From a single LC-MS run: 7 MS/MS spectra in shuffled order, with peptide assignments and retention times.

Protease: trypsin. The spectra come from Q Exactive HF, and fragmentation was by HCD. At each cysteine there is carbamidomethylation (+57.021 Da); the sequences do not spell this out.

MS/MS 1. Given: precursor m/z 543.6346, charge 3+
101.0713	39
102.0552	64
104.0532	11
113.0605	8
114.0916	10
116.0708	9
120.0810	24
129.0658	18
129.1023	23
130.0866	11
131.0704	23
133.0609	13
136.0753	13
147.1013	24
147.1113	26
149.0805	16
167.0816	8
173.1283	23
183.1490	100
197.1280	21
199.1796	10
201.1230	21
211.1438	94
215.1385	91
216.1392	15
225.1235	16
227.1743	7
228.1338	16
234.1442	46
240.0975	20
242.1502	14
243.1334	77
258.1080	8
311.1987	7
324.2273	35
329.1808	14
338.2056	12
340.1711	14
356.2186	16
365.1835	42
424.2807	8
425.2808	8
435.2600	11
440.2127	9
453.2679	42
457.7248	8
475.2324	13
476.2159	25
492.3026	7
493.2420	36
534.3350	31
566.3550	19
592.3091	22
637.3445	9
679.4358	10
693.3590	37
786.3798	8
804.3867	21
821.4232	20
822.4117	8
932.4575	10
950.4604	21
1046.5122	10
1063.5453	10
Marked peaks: 183.1490 = int. LP-CO; 211.1438 = int. LP; 215.1385 = a2; 243.1334 = b2; 102.0552 = a1; 234.1442 = y2; 453.2679 = b4; 365.1835 = y3; 101.0713 = imm. Q; 693.3590 = y6; 493.2420 = y4; 324.2273 = int. LLP; 147.1113 = y1; 476.2159 = y4-NH3; 129.1023 = y1-H2O; 173.1283 = int. TV-CO; 592.3091 = y5; 201.1230 = int. TV; 804.3867 = y7-NH3; 950.4604 = y8; 240.0975 = int. EQ-H2O; 821.4232 = y7; 566.3550 = b5; 228.1338 = int. VQ; 356.2186 = b3; 225.1235 = b2-H2O; 216.1392 = a2 isotope; 329.1808 = int. QTV; 475.2324 = y4-H2O; 338.2056 = b3-H2O; 130.0866 = y1-NH3; 104.0532 = imm. M; 435.2600 = b4-H2O; 199.1796 = int. LL-CO; 679.4358 = b6; 1046.5122 = y9-NH3; 1063.5453 = y9; 932.4575 = y8-H2O; 637.3445 = y11(2+); 258.1080 = int. EQ; 227.1743 = int. LL
ID: ELLPLLEQTVQMSK
Estimated probability: 0.99
Recorded at 50.1 min

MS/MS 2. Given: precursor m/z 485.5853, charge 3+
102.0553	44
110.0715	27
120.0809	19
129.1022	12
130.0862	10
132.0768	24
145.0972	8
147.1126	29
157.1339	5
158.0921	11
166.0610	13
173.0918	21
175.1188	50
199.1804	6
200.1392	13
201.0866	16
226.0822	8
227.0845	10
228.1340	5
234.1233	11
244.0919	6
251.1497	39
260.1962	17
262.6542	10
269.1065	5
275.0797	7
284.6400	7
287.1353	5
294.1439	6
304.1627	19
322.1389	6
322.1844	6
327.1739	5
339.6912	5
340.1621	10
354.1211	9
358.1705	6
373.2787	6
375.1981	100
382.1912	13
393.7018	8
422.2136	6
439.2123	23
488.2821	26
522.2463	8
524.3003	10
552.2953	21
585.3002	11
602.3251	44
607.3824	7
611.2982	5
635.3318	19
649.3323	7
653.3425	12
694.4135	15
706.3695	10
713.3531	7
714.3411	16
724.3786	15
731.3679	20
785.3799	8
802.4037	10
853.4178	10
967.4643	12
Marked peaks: 375.1981 = y3; 175.1188 = y1; 102.0553 = imm. E; 602.3251 = y5; 251.1497 = b2; 110.0715 = imm. H; 488.2821 = y4; 439.2123 = b4; 173.0918 = int. TA; 552.2953 = b5; 731.3679 = y6; 635.3318 = b6-H2O; 304.1627 = y2; 201.0866 = int. AE; 714.3411 = y6-NH3; 724.3786 = b7; 200.1392 = int. NI-CO; 382.1912 = b3; 967.4643 = b9; 653.3425 = b6; 158.0921 = y1-NH3; 585.3002 = y5-NH3; 524.3003 = a5; 802.4037 = y7; 853.4178 = b8; 706.3695 = b7-H2O; 145.0972 = int. TA-CO; 785.3799 = y7-NH3; 226.0822 = int. EN-H2O; 713.3531 = y6-H2O; 358.1705 = y3-NH3; 244.0919 = int. EN; 327.1739 = b6(2+); 287.1353 = y2-NH3; 269.1065 = int. HM; 228.1340 = int. NI
ID: IHMGITAENIAER
Estimated probability: 0.99
Recorded at 28.8 min

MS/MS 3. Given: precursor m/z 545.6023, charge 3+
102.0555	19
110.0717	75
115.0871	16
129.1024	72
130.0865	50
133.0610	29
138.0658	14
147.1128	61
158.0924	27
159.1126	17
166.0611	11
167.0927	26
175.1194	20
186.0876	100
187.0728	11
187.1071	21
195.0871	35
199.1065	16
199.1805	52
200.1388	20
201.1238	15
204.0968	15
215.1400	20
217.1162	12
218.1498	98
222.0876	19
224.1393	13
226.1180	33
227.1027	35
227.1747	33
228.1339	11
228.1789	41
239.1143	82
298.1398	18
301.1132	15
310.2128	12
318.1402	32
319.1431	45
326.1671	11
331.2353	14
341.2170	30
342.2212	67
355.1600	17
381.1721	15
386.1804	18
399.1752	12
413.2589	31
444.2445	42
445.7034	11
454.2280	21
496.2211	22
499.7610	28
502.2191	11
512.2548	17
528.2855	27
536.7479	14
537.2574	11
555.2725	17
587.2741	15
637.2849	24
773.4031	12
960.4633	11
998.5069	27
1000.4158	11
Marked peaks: 218.1498 = y2; 239.1143 = b2; 110.0717 = imm. H; 129.1024 = y1-H2O; 147.1128 = y1; 130.0865 = y1-NH3; 319.1431 = b5(2+); 444.2445 = y4; 499.7610 = y9(2+); 998.5069 = y9; 637.2849 = b5; 496.2211 = b8(2+); 454.2280 = int. PQEV; 200.1388 = y2-H2O; 102.0555 = imm. E; 298.1398 = int. PEA; 386.1804 = b3; 555.2725 = int. PQEVT; 355.1600 = int. PQE; 201.1238 = y2-NH3; 587.2741 = b10-H2O(2+); 536.7479 = b9-H2O(2+); 399.1752 = int. HFN; 773.4031 = y7
ID: THFNHPQEVTPEAK
Estimated probability: 0.99
Recorded at 11.9 min

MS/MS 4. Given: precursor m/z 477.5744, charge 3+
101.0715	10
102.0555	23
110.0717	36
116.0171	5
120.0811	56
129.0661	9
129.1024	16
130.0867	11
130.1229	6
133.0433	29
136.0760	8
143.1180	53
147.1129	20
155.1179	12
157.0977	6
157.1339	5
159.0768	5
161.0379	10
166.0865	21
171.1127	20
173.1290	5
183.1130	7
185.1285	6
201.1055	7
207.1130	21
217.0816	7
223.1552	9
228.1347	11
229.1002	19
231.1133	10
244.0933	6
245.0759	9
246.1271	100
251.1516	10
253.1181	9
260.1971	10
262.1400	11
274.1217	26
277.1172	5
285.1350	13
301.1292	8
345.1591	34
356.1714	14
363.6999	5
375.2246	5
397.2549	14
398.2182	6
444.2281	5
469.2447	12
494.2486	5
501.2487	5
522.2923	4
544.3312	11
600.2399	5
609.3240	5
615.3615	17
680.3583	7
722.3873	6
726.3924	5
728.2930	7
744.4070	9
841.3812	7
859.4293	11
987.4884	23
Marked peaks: 246.1271 = a2; 120.0811 = imm. F; 143.1180 = int. AV-CO; 110.0717 = imm. H; 345.1591 = b3; 133.0433 = a1; 274.1217 = b2; 987.4884 = y9; 102.0555 = imm. E; 147.1129 = y1; 171.1127 = int. AV; 615.3615 = y5; 129.1024 = y1-H2O; 397.2549 = y3; 356.1714 = int. AFH; 285.1350 = int. FH; 859.4293 = y7; 228.1347 = int. AVG; 130.0867 = y1-NH3; 251.1516 = int. HI; 260.1971 = y2; 101.0715 = int. GA-CO; 129.0661 = int. GA; 223.1552 = int. HI-CO; 744.4070 = y6; 245.0759 = int. DE; 217.0816 = int. DE-CO; 157.0977 = int. VG; 185.1285 = int. LA; 244.0933 = int. GAD; 398.2182 = int. FHI; 363.6999 = y6-H2O(2+); 494.2486 = y9(2+); 157.1339 = int. LA-CO; 501.2487 = b5; 444.2281 = b4; 726.3924 = y6-H2O
ID: CLAVGADEAFHIK
Estimated probability: 0.99
Recorded at 33.6 min

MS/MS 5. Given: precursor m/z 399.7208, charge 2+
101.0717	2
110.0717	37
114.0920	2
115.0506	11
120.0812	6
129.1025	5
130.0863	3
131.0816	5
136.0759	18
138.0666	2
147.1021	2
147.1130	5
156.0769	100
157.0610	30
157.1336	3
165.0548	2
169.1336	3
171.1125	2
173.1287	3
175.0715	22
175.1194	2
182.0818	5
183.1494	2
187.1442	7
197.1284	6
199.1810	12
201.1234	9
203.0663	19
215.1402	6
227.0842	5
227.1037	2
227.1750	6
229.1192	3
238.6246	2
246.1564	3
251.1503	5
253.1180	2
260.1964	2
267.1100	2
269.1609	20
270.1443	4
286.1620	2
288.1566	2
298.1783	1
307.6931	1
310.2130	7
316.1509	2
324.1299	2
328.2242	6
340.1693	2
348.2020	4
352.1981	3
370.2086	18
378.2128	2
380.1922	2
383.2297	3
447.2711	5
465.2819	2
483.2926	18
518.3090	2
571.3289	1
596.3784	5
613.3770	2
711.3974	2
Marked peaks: 156.0769 = y1; 110.0717 = imm. H; 175.0715 = a2; 269.1609 = y2; 203.0663 = b2; 483.2926 = y4; 370.2086 = y3; 199.1810 = int. II-CO; 201.1234 = int. DI-CO; 310.2130 = int. IIT-H2O; 187.1442 = int. IT-CO; 227.1750 = int. II; 197.1284 = int. IT-H2O; 328.2242 = int. IIT; 215.1402 = int. IT; 251.1503 = y2-H2O; 596.3784 = y5; 352.1981 = y3-H2O; 229.1192 = int. DI; 465.2819 = y4-H2O; 316.1509 = b3; 138.0666 = y1-H2O; 288.1566 = a3; 711.3974 = y6
ID: SDIITLH
Estimated probability: 0.95
Recorded at 27.8 min

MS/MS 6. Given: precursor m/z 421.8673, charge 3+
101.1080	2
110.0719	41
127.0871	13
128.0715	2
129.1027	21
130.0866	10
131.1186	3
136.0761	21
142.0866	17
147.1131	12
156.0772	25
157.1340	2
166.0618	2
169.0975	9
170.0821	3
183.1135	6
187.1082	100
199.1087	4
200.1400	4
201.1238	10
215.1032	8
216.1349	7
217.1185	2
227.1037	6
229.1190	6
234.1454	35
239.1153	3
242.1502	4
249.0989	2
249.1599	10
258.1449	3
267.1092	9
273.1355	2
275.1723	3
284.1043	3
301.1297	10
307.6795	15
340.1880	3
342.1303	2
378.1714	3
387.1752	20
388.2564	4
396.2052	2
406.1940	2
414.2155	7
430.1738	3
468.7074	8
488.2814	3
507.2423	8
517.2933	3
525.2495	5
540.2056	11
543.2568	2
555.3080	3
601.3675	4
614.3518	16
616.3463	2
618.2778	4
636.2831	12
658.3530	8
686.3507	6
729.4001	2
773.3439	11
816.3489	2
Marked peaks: 187.1082 = a2; 110.0719 = imm. H; 234.1454 = y2; 129.1027 = y1-H2O; 136.0761 = imm. Y; 387.1752 = y7(2+); 147.1131 = y1; 636.2831 = y6; 773.3439 = y7; 130.0866 = y1-NH3; 301.1297 = int. YH; 267.1092 = int. HE; 215.1032 = b2; 507.2423 = y5; 468.7074 = y8(2+); 216.1349 = y2-H2O; 414.2155 = int. LYH; 525.2495 = y9(2+); 618.2778 = y6-H2O; 239.1153 = int. HE-CO; 430.1738 = int. YHE; 378.1714 = y7-H2O(2+); 543.2568 = int. LYHE; 406.1940 = y4; 249.0989 = int. HE-H2O; 273.1355 = int. YH-CO; 101.1080 = imm. K; 217.1185 = y2-NH3
ID: DVLYHETGDSK
Estimated probability: 0.99
Recorded at 14.9 min

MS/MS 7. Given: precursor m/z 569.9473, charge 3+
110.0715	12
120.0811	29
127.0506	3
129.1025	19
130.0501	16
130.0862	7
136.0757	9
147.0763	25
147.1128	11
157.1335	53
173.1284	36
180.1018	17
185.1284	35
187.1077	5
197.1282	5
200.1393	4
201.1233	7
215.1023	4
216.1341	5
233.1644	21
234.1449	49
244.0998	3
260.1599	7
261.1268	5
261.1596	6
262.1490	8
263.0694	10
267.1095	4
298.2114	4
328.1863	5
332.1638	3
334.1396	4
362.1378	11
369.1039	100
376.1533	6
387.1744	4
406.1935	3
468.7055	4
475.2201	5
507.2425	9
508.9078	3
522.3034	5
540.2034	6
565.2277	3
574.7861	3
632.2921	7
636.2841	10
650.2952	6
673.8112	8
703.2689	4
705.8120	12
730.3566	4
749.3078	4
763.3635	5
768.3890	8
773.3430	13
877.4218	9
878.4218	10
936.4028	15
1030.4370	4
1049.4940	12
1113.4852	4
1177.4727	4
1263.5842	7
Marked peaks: 157.1335 = a2; 234.1449 = y2; 185.1284 = b2; 129.1025 = y1-H2O; 936.4028 = y8; 773.3430 = y7; 705.8120 = y12(2+); 1049.4940 = y9; 110.0715 = imm. H; 362.1378 = int. M(+15.99)DV; 147.1128 = y1; 636.2841 = y6; 136.0757 = imm. Y; 507.2425 = y5; 673.8112 = y12-CH4SO(2+); 130.0862 = y1-NH3; 1263.5842 = y11; 632.2921 = y11(2+); 376.1533 = int. IM(+15.99)D; 216.1341 = y2-H2O; 328.1863 = int. DVL; 475.2201 = int. IM(+15.99)DV; 298.2114 = b3; 387.1744 = y7(2+); 468.7055 = y8(2+); 406.1935 = y4; 574.7861 = y10(2+); 332.1638 = int. AIM(+15.99)
ID: LAIM(+15.99)DVLYHETGDSK
Estimated probability: 0.99
Recorded at 38.0 min